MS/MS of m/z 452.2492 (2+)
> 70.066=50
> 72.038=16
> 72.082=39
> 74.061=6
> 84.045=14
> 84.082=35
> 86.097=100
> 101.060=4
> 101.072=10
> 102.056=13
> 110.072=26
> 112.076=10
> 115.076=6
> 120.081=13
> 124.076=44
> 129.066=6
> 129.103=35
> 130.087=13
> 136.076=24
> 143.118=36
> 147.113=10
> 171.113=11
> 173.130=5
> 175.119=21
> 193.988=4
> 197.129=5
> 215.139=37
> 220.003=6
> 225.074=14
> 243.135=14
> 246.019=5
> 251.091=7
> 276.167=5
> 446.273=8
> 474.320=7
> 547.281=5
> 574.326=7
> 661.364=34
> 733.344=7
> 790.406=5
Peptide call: LESGAGITR [99%]
Modifications: none
Monoisotopic mass: 902.4821 Da
Precursor mass error: +1.9 ppm
Share of listed intensity explained: 37%
Bonds covered: 6 of 8
Protein: Transmembrane protein (NITMOv2_0427, A0A0K2G7D0)
Protein's organism: Nitrospira moscoviensis
Measured neutral mass: 902.484 Da
Labelled peaks: 74.061 (imm. T); 84.045 (imm. E-H2O); 86.097 (imm. L/I); 102.056 (imm. E); 175.119 (y1); 215.139 (a2); 243.135 (b2); 276.167 (y2); 446.273 (y4); 574.326 (y6); 661.364 (y7); 790.406 (y8)

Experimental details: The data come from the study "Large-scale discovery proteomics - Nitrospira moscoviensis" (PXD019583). This sample is of Nitrospira moscoviensis origin. Conditions of this sample: strain: M-1; genome: NZ_CP011801.1; material: cells; medium: NOB mineral salts medium with nitrite; setting: membrane bioreactor, steady state; extract: membrane protein fraction (DDM solubilised). Protein digestion was performed with trypsin. Measurements were performed with Q Exactive as the instrument.